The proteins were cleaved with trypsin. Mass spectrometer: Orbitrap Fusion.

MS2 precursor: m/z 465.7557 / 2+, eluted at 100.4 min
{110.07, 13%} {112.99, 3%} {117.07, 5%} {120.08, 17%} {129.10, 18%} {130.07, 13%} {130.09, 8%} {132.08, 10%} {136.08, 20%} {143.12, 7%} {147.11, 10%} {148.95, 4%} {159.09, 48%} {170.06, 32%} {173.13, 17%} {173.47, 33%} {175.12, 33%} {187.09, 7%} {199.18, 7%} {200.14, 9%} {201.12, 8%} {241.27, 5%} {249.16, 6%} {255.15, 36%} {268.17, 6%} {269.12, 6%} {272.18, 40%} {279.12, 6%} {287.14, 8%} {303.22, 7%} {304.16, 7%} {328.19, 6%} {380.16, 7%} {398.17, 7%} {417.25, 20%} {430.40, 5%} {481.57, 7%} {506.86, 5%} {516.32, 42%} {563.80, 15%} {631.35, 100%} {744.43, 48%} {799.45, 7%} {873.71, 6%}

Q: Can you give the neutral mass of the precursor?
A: It comes to 929.497 Da, via (m/z − 1.00728) × 2.

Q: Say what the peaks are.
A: 175.12 is y1 +R | 304.16 is y2 +E | 417.25 is y3 +I | 516.32 is y4 +V | 631.35 is y5 +D | 744.43 is y6 +L | 287.14 is y2-NH3 | 272.18 is a2 | 328.19 is int(LDV) | 159.09 is W immonium

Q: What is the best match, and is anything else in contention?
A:
* WLDVIER: firm